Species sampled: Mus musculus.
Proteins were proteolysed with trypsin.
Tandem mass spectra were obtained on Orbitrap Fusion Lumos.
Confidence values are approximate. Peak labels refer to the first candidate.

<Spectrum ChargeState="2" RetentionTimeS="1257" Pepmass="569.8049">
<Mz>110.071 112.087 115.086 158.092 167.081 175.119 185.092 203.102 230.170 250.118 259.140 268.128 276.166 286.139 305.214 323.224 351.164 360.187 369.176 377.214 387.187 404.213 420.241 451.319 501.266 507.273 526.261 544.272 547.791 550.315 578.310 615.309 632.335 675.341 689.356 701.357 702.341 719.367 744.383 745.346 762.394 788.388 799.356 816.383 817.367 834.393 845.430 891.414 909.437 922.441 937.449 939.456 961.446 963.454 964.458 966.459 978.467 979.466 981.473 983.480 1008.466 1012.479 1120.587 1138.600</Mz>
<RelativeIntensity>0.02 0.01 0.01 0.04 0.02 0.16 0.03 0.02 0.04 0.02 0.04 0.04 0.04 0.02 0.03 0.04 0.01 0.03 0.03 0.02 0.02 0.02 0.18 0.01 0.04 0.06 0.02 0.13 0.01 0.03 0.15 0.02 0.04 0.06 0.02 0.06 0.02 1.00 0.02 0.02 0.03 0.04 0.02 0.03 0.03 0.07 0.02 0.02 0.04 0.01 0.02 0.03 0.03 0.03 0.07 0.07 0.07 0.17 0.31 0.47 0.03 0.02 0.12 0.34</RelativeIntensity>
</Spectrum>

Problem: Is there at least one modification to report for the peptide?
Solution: Yep: a TMTpro tag on the N-terminus and deamidation on N1.

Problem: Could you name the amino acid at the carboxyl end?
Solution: R, that is, arginine.

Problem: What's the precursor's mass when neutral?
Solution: 1137.595 Da = 2 × (m/z − 1.00728).

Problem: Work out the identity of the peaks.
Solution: y1 175.119; y2 276.166; y3 377.214; y6 632.335; y7 719.367; y7++ 360.187; b1 420.241; b2 507.273; b3 578.310; b5 762.394; y1-NH3 158.092; y2-NH3 259.140; y5-NH3 544.272; y6-NH3 615.309; y7-H2O 701.357; y7-NH3 702.341; b5-H2O 744.383; b6-H2O 845.430; a3 550.315; p 1138.600; int. PS-H2O 167.081; int. PS 185.092; int. TT 203.102; int. PST-H2O 268.128; int. PST 286.139; int. PSTT 387.187; immonium R-NH3 112.087; whole tag 305.214

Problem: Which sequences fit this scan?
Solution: (tmtpro)-N(deam)SAPSTTR, 0.99